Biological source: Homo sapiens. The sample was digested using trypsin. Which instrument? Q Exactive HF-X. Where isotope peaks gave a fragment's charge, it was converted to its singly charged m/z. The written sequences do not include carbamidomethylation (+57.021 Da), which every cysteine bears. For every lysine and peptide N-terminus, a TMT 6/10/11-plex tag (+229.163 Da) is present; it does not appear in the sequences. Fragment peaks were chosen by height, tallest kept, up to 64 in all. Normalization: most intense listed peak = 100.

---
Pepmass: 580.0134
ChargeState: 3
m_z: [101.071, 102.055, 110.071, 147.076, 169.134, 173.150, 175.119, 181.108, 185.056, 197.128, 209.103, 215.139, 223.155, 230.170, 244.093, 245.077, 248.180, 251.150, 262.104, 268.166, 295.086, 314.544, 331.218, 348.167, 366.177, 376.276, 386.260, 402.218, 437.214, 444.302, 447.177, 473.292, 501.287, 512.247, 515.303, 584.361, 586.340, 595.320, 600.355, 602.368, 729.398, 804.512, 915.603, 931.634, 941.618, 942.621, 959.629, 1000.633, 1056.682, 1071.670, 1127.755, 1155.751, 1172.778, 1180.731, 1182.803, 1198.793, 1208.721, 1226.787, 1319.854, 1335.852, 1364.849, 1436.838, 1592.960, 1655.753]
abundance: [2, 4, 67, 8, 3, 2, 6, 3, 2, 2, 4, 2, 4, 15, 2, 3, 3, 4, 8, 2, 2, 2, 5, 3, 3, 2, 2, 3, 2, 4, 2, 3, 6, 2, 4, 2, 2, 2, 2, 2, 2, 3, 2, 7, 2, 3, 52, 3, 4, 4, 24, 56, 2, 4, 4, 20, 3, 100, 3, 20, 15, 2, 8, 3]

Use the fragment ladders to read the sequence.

Converting the precursor at m/z 580.0134 (3+) to neutral mass gives 1737.018 Da.

y-ion ladder, read starting at the C-terminus, from H2O plus a proton (19.018):
y1 147.076: +128.058 = Q
y2 262.104: +115.028 = D
y4 512.247: +250.143 = a gap (could be H + L/I, in either order)
Final y -> MH+: 1225.78 = unidentified residues

The b series goes from the N-terminus, and its starting value is a proton (1.007):
b1 331.218: +330.211 = T with the terminal +229.16
b2 444.302: +113.084 = L/I
b4 602.368: +158.066 = a gap (could be A + S, or G + T, in either order)
b5 959.629: +357.261 = K(+229.16)
b6 1056.682: +97.053 = P
b7 1155.751: +99.069 = V
b8 1226.787: +71.036 = A

So far the sequence reads TL[gap 158.066]KPVA[gap 250.143]DQ, with masses in place of the unread parts. L is written for L/I.

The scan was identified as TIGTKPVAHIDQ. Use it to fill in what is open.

158.066: GT, 158.069 by calculation
250.143: HI, 250.143 by calculation
Its calculated mass is 1737.019 Da, and the precursor gives 1737.018.

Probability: 0.99
Labelled peaks:
147.076,y1
262.104,y2
512.247,y4
331.218,b1
444.302,b2
602.368,b4
959.629,b5
1056.682,b6
1155.751,b7
1226.787,b8
244.093,y2-H2O
245.077,y2-NH3
584.361,b4-H2O
941.618,b5-H2O
931.634,a5
1127.755,a7
1198.793,a8
169.134,int. PV-CO
181.108,int. AH-CO
197.128,int. PV
209.103,int. AH
223.155,int. HI-CO
251.150,int. HI
268.166,int. PVA
366.177,int. HID
437.214,int. AHID
101.071,Imm-Q
110.071,Imm-H
230.170,tag ion